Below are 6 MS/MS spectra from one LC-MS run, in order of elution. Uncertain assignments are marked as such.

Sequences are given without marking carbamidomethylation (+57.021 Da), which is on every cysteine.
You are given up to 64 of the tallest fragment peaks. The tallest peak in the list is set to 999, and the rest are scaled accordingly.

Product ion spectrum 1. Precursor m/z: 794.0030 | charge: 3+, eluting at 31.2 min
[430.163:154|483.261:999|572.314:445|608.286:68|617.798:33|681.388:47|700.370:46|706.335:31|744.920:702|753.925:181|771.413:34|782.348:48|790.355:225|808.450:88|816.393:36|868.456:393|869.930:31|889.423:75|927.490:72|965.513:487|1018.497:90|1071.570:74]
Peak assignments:
483.261	y10++
572.314	y6
608.286	b5-H2O
700.370	y7
771.413	y8
782.348	b7-H3PO4
868.456	y9
965.513	y10
Hits:
* EHYPVSS[+79.9663]PSS[+79.9663]PSPPAQPGGVSR 30%
* EHYPVSS[+79.9663]PSSPS[+79.9663]PPAQPGGVSR 15%
* EHYPVSSPSS[+79.9663]PS[+79.9663]PPAQPGGVSR 10%
* EHYPVS[+79.9663]SPSS[+79.9663]PSPPAQPGGVSR 10%
Neutral mass: 2378.987 Da

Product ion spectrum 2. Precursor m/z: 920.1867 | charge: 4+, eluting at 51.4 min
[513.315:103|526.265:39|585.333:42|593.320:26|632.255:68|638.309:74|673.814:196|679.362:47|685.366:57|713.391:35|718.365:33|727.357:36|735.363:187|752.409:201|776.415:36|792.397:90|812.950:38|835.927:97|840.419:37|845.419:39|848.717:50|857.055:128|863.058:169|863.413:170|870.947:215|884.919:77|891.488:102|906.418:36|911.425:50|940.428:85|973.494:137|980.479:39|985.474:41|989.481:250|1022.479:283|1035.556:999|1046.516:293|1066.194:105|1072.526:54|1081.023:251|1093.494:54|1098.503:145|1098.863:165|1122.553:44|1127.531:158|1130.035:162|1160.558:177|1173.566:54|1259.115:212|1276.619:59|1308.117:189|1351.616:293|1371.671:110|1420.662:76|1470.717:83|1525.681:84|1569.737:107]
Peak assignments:
526.265	int PSPLM
585.333	y5
713.391	y6
835.927	y15-H3PO4++
884.919	y15++
940.428	y16-NH3++
973.494	y17-H3PO4++
1022.479	y17++
1035.556	y9
1081.023	y19-H3PO4++
1098.503	y28+++
1127.531	y29+++
1130.035	y19++
1160.558	b11
1259.115	y22-H3PO4++
1308.117	y22++
1351.616	y23++
1470.717	y13-H3PO4
Hits:
* EAPSPLMIHSPQMSQFQSLTHQS[+79.9663]PPQQNVQPK 75%
* EAPSPLMIHSPQMSQFQSLT[+79.9663]HQSPPQQNVQPK 10%
* EAPSPLMIHSPQMSQFQS[+79.9663]LTHQSPPQQNVQPK 5%
Source protein: Bromodomain-containing protein 4 (BRD4, O60885); Taxon: Homo sapiens; Neutral mass: 3676.718 Da

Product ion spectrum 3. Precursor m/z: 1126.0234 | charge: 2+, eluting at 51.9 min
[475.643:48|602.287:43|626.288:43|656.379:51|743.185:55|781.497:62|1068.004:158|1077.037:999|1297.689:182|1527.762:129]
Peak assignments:
626.288	b6-H3PO4
656.379	y6
1077.037	precursor-H3PO4++
1527.762	y14
Hits:
* RGS[+79.9663]DIDNPTLTVMDISPPSR 55%
Neutral mass: 2250.032 Da

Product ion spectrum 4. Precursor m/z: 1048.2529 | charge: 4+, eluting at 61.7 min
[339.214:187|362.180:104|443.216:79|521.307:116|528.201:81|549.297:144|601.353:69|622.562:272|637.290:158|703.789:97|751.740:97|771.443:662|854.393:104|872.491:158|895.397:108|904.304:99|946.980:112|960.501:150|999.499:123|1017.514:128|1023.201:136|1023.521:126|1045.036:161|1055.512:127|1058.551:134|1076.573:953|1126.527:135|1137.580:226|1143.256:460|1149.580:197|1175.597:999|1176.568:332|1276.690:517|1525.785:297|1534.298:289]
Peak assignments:
771.443	y7
872.491	y8
1045.036	y20++
1055.512	y30+++
1058.551	y10-H2O
1076.573	y10
1276.690	y12
Hits:
* TVS[+79.9663]SPIPYTPS[+79.9663]PSSSRPISPGLSYASHTVGFTPPTSLTR 10%
* TVS[+79.9663]S[+79.9663]PIPYTPSPSSSRPISPGLSYASHTVGFTPPTSLTR 10%
* TVS[+79.9663]SPIPYTPSPSSSRPIS[+79.9663]PGLSYASHTVGFTPPTSLTR 10%
* TVS[+79.9663]SPIPYT[+79.9663]PSPSSSRPISPGLSYASHTVGFTPPTSLTR 5%
Neutral mass: 4188.982 Da

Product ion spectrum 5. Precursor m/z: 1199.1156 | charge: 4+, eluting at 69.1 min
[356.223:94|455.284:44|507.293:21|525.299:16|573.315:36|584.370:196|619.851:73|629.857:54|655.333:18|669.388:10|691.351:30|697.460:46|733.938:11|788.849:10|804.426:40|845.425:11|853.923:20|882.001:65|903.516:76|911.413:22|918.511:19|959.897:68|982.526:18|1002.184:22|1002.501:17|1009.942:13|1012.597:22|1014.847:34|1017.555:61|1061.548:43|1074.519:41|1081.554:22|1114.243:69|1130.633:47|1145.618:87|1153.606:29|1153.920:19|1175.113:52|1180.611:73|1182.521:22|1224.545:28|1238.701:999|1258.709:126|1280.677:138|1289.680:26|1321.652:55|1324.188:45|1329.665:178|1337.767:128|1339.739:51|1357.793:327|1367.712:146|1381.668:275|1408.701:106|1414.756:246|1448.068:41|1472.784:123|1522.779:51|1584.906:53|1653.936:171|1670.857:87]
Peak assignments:
507.293	b5-H2O
525.299	b5
1017.555	y16++
1175.113	y19++
Hits:
* SPVLQYLYYLAQIPIAM[+15.9949]S[+79.9663]PLSNNSLFLEYSKNPLREFLHK 20%
* SPVLQY[+79.9663]LYYLAQIPIAM[+15.9949]SPLSNNSLFLEYSKNPLREFLHK 10%
* SPVLQYLY[+79.9663]YLAQIPIAM[+15.9949]SPLSNNSLFLEYSKNPLREFLHK 5%
* SPVLQYLYY[+79.9663]LAQIPIAM[+15.9949]SPLSNNSLFLEYSKNPLREFLHK 5%
Neutral mass: 4792.433 Da

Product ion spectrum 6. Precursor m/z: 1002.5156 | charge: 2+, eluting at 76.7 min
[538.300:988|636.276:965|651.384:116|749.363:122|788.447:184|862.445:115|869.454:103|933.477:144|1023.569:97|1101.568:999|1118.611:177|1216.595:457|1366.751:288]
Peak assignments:
538.300	y6-H3PO4
636.276	y6
651.384	y7-H3PO4
749.363	y7
862.445	y8
933.477	y9
1101.568	y11
1118.611	y12-H3PO4
1216.595	y12
1366.751	y14-H3PO4
Hits:
* LQANLTFDPAALLPGAS[+79.9663]PK 90%
Mass error: +1.9 ppm; Matched intensity: 92%; Source protein: CapZ-interacting protein (RCSD1, Q6JBY9); Taxon: Homo sapiens; Neutral mass: 2003.017 Da

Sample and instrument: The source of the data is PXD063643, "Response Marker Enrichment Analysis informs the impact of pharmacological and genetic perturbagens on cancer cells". Organism(s): Homo sapiens. This study builds and validates an enrichment method, Response Marker Enrichment Analysis, for inferring the effects of drugs on cancer cells from proteomics data. In this phosphoproteomics set, three acute myeloid leukaemia cell lines (P31/FUJ, MV4-11, HL-60) were treated with cytarabine for 2, 6 or 24 hours or left as controls, in triplicate, to build compound activity marker signatures. Conditions of this sample: strain: MV4-11; material: acute myeloid leukaemia cell line cells; health: acute myeloid leukaemia; treatment: cytarabine; dose: 2 µM; time: 2 h; extract: phosphopeptide enrichment (TiO2). Proteins were subjected to digestion with trypsin. Recorded on Q Exactive.